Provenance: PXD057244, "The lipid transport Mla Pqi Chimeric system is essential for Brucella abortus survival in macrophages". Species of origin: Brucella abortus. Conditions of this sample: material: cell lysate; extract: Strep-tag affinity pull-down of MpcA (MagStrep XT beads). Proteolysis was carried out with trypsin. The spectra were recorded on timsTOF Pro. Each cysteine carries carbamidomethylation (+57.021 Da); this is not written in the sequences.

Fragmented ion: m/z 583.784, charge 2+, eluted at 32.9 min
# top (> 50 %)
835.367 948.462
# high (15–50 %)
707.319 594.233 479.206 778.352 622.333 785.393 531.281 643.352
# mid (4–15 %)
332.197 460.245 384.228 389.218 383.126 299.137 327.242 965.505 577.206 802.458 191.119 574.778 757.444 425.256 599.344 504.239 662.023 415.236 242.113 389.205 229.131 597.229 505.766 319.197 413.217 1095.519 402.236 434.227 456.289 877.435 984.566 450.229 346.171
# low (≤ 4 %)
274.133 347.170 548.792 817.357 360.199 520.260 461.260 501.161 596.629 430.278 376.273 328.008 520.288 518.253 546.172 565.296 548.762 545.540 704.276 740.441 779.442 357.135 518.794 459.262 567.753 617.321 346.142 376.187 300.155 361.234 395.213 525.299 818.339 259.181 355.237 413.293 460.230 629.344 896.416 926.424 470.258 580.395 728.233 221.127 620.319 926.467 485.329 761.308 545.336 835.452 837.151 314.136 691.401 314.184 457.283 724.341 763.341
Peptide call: AFLGALDGSCR
Estimated confidence: 99%
Modifications: only the fixed ones
Formula: C49H79N15O16S
Calculated monoisotopic mass: 1165.5550 Da
Share of listed intensity explained: 49%
Bonds covered: 7 of 10
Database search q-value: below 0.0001
Protein: Porphobilinogen deaminase (hemC, Q57B08)
Residues: 240-250
Taxon: Brucella abortus
Observed mass: 1165.553 Da
Order taken from the database: G8-R11
Identified fragments: 479.206 y4, 594.233 y5, 707.319 y6, 778.352 y7, 835.367 y8, 948.462 y9, 1095.519 y10, 332.197 b3, 389.218 b4, 577.206 y5-NH3, 817.357 y8-H2O, 818.339 y8-NH3, 314.184 b3-H2O, 191.119 a2, 574.778 p-H2O²⁺, 300.155 int(ALD), 355.237 int(LGAL)